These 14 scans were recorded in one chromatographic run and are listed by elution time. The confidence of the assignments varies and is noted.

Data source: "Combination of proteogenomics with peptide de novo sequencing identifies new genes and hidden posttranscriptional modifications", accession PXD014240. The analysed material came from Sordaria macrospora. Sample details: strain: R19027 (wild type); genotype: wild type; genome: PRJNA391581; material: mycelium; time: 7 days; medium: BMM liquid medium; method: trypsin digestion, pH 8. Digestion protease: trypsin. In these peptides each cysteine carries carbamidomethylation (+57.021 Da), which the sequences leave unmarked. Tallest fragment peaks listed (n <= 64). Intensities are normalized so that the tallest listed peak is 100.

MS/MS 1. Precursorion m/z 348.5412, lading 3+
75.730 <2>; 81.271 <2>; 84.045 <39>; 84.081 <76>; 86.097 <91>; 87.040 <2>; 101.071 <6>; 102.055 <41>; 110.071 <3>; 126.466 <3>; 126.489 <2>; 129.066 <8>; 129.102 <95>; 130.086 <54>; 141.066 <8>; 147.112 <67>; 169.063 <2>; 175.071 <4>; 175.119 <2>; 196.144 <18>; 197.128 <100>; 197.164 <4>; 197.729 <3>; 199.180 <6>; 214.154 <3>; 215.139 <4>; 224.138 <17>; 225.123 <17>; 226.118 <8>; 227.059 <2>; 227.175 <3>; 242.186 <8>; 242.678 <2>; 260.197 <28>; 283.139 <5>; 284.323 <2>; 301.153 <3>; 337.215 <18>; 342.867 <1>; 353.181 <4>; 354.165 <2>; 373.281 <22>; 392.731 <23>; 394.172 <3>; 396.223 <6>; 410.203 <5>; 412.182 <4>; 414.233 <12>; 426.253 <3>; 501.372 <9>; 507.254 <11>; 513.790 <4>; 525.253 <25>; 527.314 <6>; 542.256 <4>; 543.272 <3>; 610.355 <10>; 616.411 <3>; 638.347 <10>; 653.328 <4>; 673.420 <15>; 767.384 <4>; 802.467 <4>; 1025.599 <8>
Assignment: QLEGDKLLK (99%)
Fragment matches: 84.05 -> imm E-18; 84.08 -> imm K-17; 86.10 -> imm L/I; 101.07 -> a1; 102.06 -> imm E; 129.10 -> y1-18; 130.09 -> y1-17; 147.11 -> y1; 199.18 -> int(LL-28); 214.15 -> a2; 224.14 -> b2-18; 225.12 -> b2-17; 227.18 -> int(LL); 242.19 -> y2-18; 242.68 -> y4-17^2; 260.20 -> y2; 301.15 -> int(GDK); 337.22 -> y6^2; 342.87 -> precursor-17^3; 353.18 -> b3-18; 354.17 -> b3-17; 373.28 -> y3; 392.73 -> y7-18^2; 410.20 -> b4-18; 414.23 -> int(GDKL); 501.37 -> y4; 653.33 -> b6-18; 673.42 -> y6; 802.47 -> y7

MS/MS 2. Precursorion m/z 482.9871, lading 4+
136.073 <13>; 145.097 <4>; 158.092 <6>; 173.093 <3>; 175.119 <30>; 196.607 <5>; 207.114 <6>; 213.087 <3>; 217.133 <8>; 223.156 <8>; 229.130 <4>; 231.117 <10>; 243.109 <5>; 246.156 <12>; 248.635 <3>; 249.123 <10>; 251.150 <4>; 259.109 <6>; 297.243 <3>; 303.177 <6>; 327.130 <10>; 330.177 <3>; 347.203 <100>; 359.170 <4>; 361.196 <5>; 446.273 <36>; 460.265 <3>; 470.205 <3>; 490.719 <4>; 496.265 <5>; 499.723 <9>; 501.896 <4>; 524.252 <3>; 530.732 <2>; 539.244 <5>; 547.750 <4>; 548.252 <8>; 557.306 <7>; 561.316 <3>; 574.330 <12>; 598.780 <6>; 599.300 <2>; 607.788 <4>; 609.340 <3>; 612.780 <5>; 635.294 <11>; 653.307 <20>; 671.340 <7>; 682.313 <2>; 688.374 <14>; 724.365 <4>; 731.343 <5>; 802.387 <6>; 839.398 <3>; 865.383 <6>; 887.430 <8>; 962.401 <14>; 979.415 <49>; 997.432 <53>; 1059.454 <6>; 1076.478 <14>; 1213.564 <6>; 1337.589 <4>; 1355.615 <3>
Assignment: EFEKHPDNPFNQVTAR (99%)
Fragment matches: 145.10 -> int(TA-28); 158.09 -> y1-17; 173.09 -> int(TA); 175.12 -> y1; 213.09 -> int(PD); 229.13 -> y2-17; 243.11 -> int(NQ); 246.16 -> y2; 249.12 -> a2; 259.11 -> b2-18; 327.13 -> int(PDN); 330.18 -> y3-17; 347.20 -> y3; 359.17 -> int(NPF); 446.27 -> y4; 547.75 -> b9^2; 557.31 -> y5-17; 574.33 -> y5; 653.31 -> b5-18; 688.37 -> y6; 865.38 -> b7-18; 997.43 -> b8; 1076.48 -> b9-18; 1337.59 -> b11-18

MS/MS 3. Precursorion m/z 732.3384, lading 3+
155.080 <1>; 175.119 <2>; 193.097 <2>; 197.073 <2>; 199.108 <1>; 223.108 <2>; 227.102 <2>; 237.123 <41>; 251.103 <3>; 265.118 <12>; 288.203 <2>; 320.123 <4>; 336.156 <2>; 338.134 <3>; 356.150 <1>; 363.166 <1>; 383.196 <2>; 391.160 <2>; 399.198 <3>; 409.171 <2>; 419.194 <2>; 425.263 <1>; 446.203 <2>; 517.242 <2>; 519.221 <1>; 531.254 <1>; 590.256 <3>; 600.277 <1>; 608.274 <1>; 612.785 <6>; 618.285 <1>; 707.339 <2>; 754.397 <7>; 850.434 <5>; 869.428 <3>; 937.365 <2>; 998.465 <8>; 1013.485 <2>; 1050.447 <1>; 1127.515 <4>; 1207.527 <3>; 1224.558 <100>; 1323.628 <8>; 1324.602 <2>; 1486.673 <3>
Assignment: TYAGAASSYVPEEDSNQHIR (99%)
Fragment matches: 175.12 -> y1; 199.11 -> int(PE-28); 223.11 -> int(SY-28); 227.10 -> int(PE); 237.12 -> a2; 251.10 -> int(SY); 265.12 -> b2; 288.20 -> y2; 320.12 -> int(SSY-18); 336.16 -> b3; 338.13 -> int(SSY); 363.17 -> int(YAGA); 409.17 -> int(ASSY); 425.26 -> y3; 446.20 -> b5-18; 517.24 -> b6-18; 612.79 -> y10^2; 754.40 -> y6; 869.43 -> y7; 998.47 -> y8; 1127.52 -> y9; 1207.53 -> y10-17; 1224.56 -> y10; 1323.63 -> y11; 1486.67 -> y12

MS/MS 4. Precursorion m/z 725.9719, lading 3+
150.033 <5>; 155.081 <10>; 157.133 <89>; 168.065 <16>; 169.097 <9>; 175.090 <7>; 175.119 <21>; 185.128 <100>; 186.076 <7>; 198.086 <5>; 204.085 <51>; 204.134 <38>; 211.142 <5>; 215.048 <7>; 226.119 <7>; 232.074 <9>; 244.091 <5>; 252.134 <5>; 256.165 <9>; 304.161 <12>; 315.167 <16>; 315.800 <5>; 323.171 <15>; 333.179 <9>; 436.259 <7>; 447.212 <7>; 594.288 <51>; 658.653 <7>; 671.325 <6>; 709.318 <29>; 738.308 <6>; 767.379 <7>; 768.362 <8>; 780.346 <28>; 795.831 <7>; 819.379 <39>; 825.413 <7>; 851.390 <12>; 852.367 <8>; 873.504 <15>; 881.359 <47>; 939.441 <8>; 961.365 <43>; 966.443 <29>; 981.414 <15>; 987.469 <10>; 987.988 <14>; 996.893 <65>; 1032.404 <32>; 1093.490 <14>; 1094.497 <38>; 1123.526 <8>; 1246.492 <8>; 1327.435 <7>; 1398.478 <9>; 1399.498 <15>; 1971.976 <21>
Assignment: LAACGNDRFCCAADFNEGK (99%)
Fragment matches: 157.13 -> a2; 185.13 -> b2; 204.13 -> y2; 256.17 -> b3; 315.17 -> y3-18; 333.18 -> y3; 447.21 -> y4; 594.29 -> y5; 709.32 -> y6; 780.35 -> y7; 851.39 -> y8

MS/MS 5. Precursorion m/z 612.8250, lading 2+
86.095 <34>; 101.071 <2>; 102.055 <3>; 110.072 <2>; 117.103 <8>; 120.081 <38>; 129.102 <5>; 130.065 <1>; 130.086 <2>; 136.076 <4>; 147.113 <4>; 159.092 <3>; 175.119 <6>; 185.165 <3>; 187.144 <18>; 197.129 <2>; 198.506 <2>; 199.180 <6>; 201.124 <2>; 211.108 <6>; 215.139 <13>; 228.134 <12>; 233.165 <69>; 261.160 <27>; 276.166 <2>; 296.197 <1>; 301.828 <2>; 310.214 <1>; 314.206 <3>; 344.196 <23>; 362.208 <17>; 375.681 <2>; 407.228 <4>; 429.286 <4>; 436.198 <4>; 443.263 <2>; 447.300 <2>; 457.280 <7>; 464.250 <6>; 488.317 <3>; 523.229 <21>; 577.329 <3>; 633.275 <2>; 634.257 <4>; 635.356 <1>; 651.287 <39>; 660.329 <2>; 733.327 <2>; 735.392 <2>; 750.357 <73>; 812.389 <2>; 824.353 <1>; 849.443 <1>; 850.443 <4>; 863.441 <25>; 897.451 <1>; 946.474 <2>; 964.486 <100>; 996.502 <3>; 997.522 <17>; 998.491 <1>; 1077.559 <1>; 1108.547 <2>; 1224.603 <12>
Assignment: FITIVQSCTR (99%)
Fragment matches: 86.10 -> imm L/I; 101.07 -> imm Q; 120.08 -> imm F; 175.12 -> y1; 187.14 -> int(IT-28); 197.13 -> int(IT-18); 215.14 -> int(IT); 228.13 -> int(VQ); 233.17 -> a2; 261.16 -> b2; 276.17 -> y2; 296.20 -> int(TIV-18); 314.21 -> int(TIV); 344.20 -> b3-18; 362.21 -> b3; 375.68 -> y6^2; 436.20 -> y3; 457.28 -> b4-18; 523.23 -> y4; 633.28 -> y5-18; 634.26 -> y5-17; 651.29 -> y5; 733.33 -> y6-17; 750.36 -> y6; 863.44 -> y7; 946.47 -> y8-18; 964.49 -> y8

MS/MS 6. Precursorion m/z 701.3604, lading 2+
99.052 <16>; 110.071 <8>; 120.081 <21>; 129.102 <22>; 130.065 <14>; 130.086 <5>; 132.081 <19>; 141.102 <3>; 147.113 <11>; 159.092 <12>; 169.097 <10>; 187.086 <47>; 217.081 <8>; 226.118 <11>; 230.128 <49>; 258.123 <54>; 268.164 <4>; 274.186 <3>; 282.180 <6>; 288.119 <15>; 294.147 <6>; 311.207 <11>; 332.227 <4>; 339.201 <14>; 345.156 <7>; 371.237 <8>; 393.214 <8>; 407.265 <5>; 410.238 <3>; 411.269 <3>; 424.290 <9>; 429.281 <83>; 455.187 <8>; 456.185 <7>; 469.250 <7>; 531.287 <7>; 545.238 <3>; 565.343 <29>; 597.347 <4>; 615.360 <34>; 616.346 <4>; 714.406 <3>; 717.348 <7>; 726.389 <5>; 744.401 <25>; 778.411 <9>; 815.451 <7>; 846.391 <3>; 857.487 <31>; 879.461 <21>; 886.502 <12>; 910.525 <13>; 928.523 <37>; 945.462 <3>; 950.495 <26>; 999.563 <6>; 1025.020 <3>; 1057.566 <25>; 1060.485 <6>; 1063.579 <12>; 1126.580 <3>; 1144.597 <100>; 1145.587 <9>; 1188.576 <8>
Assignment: AWSEALEWPGKK (99%)
Fragment matches: 129.10 -> y1-18; 130.09 -> y1-17; 147.11 -> y1; 159.09 -> imm W; 217.08 -> int(SE); 230.13 -> a2; 258.12 -> b2; 288.12 -> int(SEA); 332.23 -> y3; 345.16 -> b3; 411.27 -> y4-18; 429.28 -> y4; 456.19 -> b4-18; 545.24 -> b5; 615.36 -> y5; 726.39 -> y6-18; 744.40 -> y6; 857.49 -> y7; 928.52 -> y8; 1057.57 -> y9; 1126.58 -> y10-18; 1144.60 -> y10
Further peaks fit a co-eluting peptide: IGPALATGNTIVM(+15.99)K (2+, m/z 701.39): 268.16 -> b3; 294.15 -> y2; 339.20 -> b4; 393.21 -> y3; 778.41 -> y7; 879.46 -> y8; 950.50 -> y9; 1063.58 -> y10

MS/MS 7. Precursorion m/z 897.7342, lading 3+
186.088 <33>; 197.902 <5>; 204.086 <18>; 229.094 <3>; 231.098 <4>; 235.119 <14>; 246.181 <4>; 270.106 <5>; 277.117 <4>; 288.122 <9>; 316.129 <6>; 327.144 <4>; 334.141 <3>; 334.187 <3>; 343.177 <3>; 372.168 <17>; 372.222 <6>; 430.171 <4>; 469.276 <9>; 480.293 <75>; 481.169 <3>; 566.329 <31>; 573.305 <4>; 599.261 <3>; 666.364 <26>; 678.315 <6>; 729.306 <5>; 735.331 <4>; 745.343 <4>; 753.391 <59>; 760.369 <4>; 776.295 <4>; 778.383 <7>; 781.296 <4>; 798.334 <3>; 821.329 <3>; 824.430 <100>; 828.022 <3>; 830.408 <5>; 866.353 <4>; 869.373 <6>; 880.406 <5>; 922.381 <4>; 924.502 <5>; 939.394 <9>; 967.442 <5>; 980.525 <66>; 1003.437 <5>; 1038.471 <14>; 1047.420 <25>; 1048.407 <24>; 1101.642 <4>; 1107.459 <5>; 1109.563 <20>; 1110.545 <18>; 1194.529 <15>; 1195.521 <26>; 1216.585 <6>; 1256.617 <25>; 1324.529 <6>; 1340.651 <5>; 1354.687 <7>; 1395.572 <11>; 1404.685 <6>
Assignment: GQWENNNLNAM(+15.99)M(+15.99)FEGVASGEPHVK (90%)
Fragment matches: 186.09 -> b2; 229.09 -> int(NN); 235.12 -> int(PH); 246.18 -> y2; 277.12 -> int(FE); 316.13 -> int(WE); 334.14 -> int(FEG); 334.19 -> int(PHV); 372.17 -> b3; 430.17 -> int(WEN); 480.29 -> y4; 666.36 -> y6; 729.31 -> b6; 753.39 -> y7; 824.43 -> y8; 939.39 -> b8-17; 980.53 -> y10; 1109.56 -> y11; 1256.62 -> y12

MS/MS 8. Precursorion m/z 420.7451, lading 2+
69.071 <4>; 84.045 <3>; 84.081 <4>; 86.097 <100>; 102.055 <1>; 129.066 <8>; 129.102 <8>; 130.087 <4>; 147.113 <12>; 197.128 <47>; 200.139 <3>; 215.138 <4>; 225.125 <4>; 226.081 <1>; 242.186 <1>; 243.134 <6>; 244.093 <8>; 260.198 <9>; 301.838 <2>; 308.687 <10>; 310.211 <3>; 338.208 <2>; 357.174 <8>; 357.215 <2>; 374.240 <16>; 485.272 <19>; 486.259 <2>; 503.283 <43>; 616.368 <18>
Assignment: (-17.03)-QIIENLK (99%)
Fragment matches: 84.05 -> a1; 84.08 -> imm K-17; 86.10 -> imm L/I; 102.06 -> imm E; 129.10 -> y1-18; 130.09 -> y1-17; 147.11 -> y1; 197.13 -> a2; 215.14 -> int(IE-28); 225.13 -> b2; 226.08 -> int(EN-18); 242.19 -> y2-18; 243.13 -> int(IE); 244.09 -> int(EN); 260.20 -> y2; 308.69 -> y5^2; 310.21 -> a3; 338.21 -> b3; 357.22 -> y3-17; 374.24 -> y3; 485.27 -> y4-18; 486.26 -> y4-17; 503.28 -> y4; 616.37 -> y5

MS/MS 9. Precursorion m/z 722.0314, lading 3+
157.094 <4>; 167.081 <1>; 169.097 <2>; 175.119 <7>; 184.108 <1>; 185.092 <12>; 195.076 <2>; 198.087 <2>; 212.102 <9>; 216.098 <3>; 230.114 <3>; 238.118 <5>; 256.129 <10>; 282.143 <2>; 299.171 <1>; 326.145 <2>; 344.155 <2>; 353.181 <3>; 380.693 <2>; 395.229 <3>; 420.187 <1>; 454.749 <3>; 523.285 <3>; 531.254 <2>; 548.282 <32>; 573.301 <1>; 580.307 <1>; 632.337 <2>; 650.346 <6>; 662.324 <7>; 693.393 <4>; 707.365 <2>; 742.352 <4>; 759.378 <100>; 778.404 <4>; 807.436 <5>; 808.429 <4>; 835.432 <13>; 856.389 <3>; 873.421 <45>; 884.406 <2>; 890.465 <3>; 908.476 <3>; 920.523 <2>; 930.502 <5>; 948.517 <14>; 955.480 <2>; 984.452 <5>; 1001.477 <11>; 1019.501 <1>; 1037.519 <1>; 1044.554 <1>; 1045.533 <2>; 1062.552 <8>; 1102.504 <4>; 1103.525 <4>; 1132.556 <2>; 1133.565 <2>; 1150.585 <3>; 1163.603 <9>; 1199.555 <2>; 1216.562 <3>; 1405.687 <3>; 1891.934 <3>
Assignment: SPAPPSLGAGLNTQNPNPFER (99%)
Fragment matches: 157.09 -> a2; 167.08 -> b2-18; 169.10 -> int(PA); 175.12 -> y1; 184.11 -> int(NP-28); 185.09 -> b2; 198.09 -> int(NT-18); 212.10 -> int(NP); 216.10 -> int(NT); 230.11 -> int(TQ); 238.12 -> b3-18; 256.13 -> b3; 282.14 -> int(PPS); 299.17 -> int(LGAG); 326.15 -> int(NPN); 344.16 -> int(NTQ); 353.18 -> b4; 395.23 -> int(PPSL); 523.29 -> int(PPSLGA); 531.25 -> y4-17; 548.28 -> y4; 632.34 -> b7-18; 650.35 -> b7; 662.32 -> y5; 707.37 -> b8; 742.35 -> y6-17; 759.38 -> y6; 778.40 -> b9; 807.44 -> a10; 835.43 -> b10; 856.39 -> y7-17; 873.42 -> y7; 920.52 -> a11; 930.50 -> b11-18; 948.52 -> b11; 984.45 -> y8-17; 1001.48 -> y8; 1044.55 -> b12-18; 1045.53 -> b12-17; 1062.55 -> b12; 1163.60 -> b13; 1199.56 -> y10-17; 1216.56 -> y10; 1405.69 -> b15; 1891.93 -> y18-17

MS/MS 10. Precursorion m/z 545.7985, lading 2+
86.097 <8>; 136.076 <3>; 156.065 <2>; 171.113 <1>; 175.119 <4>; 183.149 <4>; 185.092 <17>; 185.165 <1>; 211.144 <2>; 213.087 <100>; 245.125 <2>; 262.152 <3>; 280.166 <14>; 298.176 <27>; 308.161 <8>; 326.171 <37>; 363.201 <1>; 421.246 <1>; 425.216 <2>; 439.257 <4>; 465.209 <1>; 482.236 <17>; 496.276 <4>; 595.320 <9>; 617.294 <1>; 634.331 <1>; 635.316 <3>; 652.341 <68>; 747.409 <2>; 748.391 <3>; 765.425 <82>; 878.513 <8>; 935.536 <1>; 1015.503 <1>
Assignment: (-17.03)-QTLREYAVK (25%); else KRGPTSTTSR (10%); else something else (65%)
Fragment matches (top candidate): 86.10 -> imm L/I; 136.08 -> imm Y; 171.11 -> int(AV); 185.09 -> a2; 213.09 -> b2; 298.18 -> a3; 308.16 -> b3-18; 326.17 -> b3; 747.41 -> y6-18; 748.39 -> y6-17; 765.43 -> y6; 878.51 -> y7

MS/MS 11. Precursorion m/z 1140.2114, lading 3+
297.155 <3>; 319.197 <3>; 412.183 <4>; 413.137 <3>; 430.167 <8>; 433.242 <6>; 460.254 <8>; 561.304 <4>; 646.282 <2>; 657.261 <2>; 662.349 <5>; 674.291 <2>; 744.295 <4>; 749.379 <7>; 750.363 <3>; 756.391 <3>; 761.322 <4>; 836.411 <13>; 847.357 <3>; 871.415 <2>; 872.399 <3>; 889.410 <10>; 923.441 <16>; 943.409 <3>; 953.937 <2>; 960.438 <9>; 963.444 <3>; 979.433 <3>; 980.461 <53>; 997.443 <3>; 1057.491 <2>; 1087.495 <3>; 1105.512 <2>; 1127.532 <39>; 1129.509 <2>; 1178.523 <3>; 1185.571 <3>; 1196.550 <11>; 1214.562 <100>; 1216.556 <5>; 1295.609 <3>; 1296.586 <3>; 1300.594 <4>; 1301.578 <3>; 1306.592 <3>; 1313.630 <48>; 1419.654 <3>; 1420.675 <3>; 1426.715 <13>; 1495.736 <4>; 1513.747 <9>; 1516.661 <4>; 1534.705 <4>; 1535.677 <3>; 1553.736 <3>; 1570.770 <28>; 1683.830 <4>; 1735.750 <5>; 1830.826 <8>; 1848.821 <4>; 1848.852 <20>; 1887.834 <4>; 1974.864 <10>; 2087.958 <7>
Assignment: SNNNPFSKPAQDSFSNLGSLVSFGSSSTQNTAK (99%)
Fragment matches: 297.16 -> int(PAQ); 319.20 -> y3; 412.18 -> int(PAQD); 413.14 -> b4-17; 430.17 -> b4; 433.24 -> y4; 460.25 -> int(PFSK); 561.30 -> y5; 646.28 -> int(PAQDSF); 657.26 -> b6-17; 662.35 -> y6; 674.29 -> b6; 744.30 -> b7-17; 749.38 -> y7; 761.32 -> b7; 836.41 -> y8; 871.42 -> b8-18; 872.40 -> b8-17; 889.41 -> b8; 923.44 -> y9; 963.44 -> y10-17; 980.46 -> y10; 1057.49 -> b10; 1127.53 -> y11; 1185.57 -> b11; 1196.55 -> y12-18; 1214.56 -> y12; 1295.61 -> y13-18; 1300.59 -> b12; 1313.63 -> y13; 1420.68 -> b28-18^2; 1426.72 -> y14; 1495.74 -> y15-18; 1513.75 -> y15; 1516.66 -> b14-18; 1534.71 -> b14; 1553.74 -> y16-17; 1570.77 -> y16; 1683.83 -> y17; 1735.75 -> b16; 1830.83 -> b17-18; 1848.85 -> b17; 2087.96 -> b20-18

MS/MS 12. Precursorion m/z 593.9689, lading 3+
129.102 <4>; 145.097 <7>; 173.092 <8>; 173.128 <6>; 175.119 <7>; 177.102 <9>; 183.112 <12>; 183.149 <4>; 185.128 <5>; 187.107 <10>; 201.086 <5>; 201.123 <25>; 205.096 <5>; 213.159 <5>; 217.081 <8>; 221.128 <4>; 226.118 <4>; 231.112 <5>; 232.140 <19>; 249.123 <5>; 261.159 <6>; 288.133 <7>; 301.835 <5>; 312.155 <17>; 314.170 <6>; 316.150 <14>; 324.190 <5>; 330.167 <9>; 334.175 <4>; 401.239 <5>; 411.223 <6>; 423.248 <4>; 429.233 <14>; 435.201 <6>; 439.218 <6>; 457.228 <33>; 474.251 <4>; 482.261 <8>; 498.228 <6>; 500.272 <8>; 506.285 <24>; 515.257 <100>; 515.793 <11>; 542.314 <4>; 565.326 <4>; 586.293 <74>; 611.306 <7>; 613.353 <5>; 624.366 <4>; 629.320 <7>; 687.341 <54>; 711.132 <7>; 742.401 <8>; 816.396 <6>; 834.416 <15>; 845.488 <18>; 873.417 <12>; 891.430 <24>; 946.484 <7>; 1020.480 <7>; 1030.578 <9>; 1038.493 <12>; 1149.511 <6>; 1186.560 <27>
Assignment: ISEVLAEFGFTAGPEGR (99%)
Fragment matches: 145.10 -> int(TA-28); 173.09 -> int(TA); 173.13 -> a2; 175.12 -> y1; 177.10 -> int(FG-28); 183.11 -> b2-18; 185.13 -> int(LA); 201.09 -> int(AE); 201.12 -> b2; 205.10 -> int(FG); 213.16 -> int(VL); 217.08 -> int(SE); 226.12 -> int(AGP); 232.14 -> y2; 249.12 -> y5-18^2; 312.16 -> b3-18; 314.17 -> int(LAE); 316.15 -> int(SEV); 330.17 -> b3; 401.24 -> a4; 411.22 -> b4-18; 429.23 -> b4; 498.23 -> y5-17; 515.26 -> y5; 542.31 -> b5; 586.29 -> y6; 613.35 -> b6; 687.34 -> y7; 742.40 -> b7; 816.40 -> y8-18; 834.42 -> y8; 873.42 -> y9-18; 891.43 -> y9; 946.48 -> b9; 1020.48 -> y10-18; 1038.49 -> y10

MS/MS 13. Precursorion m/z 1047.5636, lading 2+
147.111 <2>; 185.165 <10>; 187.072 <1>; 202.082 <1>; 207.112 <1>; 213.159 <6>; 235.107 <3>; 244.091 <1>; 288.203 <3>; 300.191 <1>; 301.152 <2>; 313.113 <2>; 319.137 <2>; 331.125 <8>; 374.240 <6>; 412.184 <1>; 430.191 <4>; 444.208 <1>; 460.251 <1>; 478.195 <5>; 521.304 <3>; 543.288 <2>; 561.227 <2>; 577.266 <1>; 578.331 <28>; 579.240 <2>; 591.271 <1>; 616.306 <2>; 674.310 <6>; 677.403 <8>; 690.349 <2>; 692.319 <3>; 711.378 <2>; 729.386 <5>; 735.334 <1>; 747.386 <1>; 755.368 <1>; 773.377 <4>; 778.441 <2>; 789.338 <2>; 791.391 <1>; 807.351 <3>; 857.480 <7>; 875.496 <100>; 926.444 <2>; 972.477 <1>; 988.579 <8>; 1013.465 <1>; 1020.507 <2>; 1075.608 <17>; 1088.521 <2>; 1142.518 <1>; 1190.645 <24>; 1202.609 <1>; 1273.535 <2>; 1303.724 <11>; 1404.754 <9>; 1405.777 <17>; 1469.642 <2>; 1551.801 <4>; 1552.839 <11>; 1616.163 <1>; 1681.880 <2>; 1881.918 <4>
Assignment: VISGGEFTLDSIPTVGFNLK (99%)
Fragment matches: 147.11 -> y1; 185.17 -> a2; 187.07 -> int(GE); 202.08 -> int(SGG); 213.16 -> b2; 244.09 -> int(GGE); 300.19 -> b3; 319.14 -> int(GFN); 331.13 -> int(SGGE); 374.24 -> y3; 521.30 -> y4; 543.29 -> b6; 578.33 -> y5; 616.31 -> int(PTVGFN); 677.40 -> y6; 690.35 -> b7; 773.38 -> b8-18; 778.44 -> y7; 791.39 -> b8; 857.48 -> y8-18; 875.50 -> y8; 988.58 -> y9; 1075.61 -> y10; 1088.52 -> b11-18; 1190.65 -> y11; 1303.72 -> y12; 1404.75 -> y13

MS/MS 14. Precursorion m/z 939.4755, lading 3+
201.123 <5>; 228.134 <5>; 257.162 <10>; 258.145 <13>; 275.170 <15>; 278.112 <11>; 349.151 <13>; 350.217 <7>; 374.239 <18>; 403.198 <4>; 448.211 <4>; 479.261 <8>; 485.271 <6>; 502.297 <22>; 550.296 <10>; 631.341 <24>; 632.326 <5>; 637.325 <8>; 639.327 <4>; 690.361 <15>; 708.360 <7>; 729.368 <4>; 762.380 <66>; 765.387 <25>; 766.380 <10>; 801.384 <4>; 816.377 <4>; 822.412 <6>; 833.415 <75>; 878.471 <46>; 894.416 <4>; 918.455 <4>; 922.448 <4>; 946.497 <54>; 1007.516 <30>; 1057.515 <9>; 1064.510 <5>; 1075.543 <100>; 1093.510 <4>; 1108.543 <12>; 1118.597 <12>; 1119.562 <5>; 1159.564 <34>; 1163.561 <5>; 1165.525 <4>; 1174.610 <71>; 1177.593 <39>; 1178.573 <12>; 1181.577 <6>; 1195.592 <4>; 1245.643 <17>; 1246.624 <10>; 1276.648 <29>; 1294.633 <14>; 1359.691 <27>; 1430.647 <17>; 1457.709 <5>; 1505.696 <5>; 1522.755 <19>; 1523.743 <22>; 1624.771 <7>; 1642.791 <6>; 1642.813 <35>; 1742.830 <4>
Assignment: IVHEASAGIETSVYNAVELAMEQVQK (99%)
Fragment matches: 228.13 -> int(QV); 257.16 -> y2-18; 258.15 -> y2-17; 275.17 -> y2; 278.11 -> int(YN); 349.15 -> int(YNA); 350.22 -> b3; 374.24 -> y3; 479.26 -> b4; 485.27 -> y4-17; 502.30 -> y4; 550.30 -> b5; 631.34 -> y5; 637.33 -> b6; 690.36 -> b7-18; 708.36 -> b7; 729.37 -> b14^2; 762.38 -> y6; 765.39 -> b8; 816.38 -> y7-17; 833.42 -> y7; 878.47 -> b9; 946.50 -> y8; 1007.52 -> b10; 1057.52 -> y9-18; 1075.54 -> y9; 1108.54 -> b11; 1174.61 -> y10; 1177.59 -> b12-18; 1195.59 -> b12; 1245.64 -> y11; 1276.65 -> b13-18; 1359.69 -> y12; 1457.71 -> b14; 1522.76 -> y13; 1624.77 -> b16-18; 1642.81 -> b16